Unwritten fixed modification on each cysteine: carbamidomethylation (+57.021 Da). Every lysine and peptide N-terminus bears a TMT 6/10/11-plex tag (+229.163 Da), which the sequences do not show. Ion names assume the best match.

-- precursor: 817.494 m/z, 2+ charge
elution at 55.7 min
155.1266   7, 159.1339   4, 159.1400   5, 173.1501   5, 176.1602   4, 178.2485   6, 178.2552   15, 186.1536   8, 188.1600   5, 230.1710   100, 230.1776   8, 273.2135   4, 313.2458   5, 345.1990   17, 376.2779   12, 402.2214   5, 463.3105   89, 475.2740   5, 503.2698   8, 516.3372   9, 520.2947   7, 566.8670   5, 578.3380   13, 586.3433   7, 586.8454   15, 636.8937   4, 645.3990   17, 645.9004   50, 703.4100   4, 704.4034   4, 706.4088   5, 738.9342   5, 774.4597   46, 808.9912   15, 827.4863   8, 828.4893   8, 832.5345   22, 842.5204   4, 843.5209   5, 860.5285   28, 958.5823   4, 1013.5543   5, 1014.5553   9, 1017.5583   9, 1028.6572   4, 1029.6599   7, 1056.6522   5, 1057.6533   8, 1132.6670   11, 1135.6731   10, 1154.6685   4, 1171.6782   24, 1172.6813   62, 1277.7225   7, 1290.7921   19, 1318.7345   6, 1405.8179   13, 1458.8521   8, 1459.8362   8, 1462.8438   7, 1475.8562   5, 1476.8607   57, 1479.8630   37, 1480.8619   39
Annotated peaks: 376.2779 is y1 +K, 463.3105 is y2 +S, 578.3380 is y3 +D, 774.4597 is y5 +PV, 645.3990 is y8^2 +GTK, 345.1990 is b1 +D, 402.2214 is b2 +G, 503.2698 is b3 +T, 860.5285 is b4 +K, 1056.6522 is b6 +PV, 1171.6782 is b7 +D, 586.3433 is b7^2, 842.5204 is b4-18, 475.2740 is a3, 832.5345 is a4, 1028.6572 is a6, 516.3372 is internal GTK, 230.1710 is whole tag
Potential peptides:
* DGTKPVDSK, probability 0.99
Theoretical neutral mass: 1632.9655 Da; Matched intensity: 43%; Bond coverage: 7 of 8; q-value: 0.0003; Source protein: Putative cell wall binding repeat 2-containing protein (Dhaf_4483, B8FWI6); Location: 864-872; Species: Desulfitobacterium hafniense; Termini: one end was not made by the enzyme; Stretches of unproven order: P5-V6

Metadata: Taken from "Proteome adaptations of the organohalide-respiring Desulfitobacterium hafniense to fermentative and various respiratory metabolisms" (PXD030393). The sample material stems from Desulfitobacterium hafniense DCB-2. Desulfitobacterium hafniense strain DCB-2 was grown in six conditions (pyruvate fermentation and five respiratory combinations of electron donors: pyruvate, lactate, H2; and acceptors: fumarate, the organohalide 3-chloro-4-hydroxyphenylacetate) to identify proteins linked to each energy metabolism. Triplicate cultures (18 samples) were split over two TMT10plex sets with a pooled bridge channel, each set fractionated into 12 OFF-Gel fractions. Sample conditions: strain: DCB-2; material: cells; extract: OFF-Gel peptide fraction; fraction: 06. The proteins underwent trypsin digestion. MS/MS on Orbitrap Fusion Lumos, fragmentation by HCD.